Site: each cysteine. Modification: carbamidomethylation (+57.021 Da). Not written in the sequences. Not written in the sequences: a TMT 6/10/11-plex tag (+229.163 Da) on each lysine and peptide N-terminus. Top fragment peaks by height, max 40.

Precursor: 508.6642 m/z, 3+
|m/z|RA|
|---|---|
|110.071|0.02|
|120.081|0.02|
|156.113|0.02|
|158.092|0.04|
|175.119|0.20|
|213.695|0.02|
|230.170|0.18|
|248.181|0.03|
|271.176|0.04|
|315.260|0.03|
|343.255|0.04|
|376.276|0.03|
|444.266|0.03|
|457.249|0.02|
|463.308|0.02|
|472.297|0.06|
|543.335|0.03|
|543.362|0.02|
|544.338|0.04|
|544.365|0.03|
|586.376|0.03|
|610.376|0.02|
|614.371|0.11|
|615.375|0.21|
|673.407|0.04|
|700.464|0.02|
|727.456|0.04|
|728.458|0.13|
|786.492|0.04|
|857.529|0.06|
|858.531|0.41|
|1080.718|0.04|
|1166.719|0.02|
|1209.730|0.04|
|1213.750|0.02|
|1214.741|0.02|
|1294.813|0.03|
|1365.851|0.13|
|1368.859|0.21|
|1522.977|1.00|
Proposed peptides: {"VDKIFSK": "90%"}
Modifications: only the fixed ones
Error: +1.1 ppm
Matched intensity: 10%
Cleavages seen: 4 of 6
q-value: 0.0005
Species: Homo sapiens
Order taken from the database: V1-D2, K3-I4
Annotation:
376.28: y(1)
463.31: y(2)
610.38: y(3)
1080.72: y(5)
444.27: b(2)
120.08: imm(F)
230.17: cleaved tag

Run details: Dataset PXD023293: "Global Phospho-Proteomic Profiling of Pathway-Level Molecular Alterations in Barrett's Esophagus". This one is from Homo sapiens. Biopsies lysed in 8 M urea, homogenized, reduced/alkylated, trypsin digested, TMT-11plex labelled and pooled; offline reverse-phase fractionation (discovery cohort); TiO2 phosphopeptide enrichment; Easy nLC 1200 nanoflow LC on Q Exactive HF-X, HCD; MaxQuant search. Sample conditions: material: esophageal biopsy; multiplexed: Barrett's esophagus, paired adjacent normal and non-Barrett's control biopsies. Proteins were proteolysed with trypsin. Acquired on Q Exactive HF-X. The software merged each recognised isotope cluster into one peak at charge 1.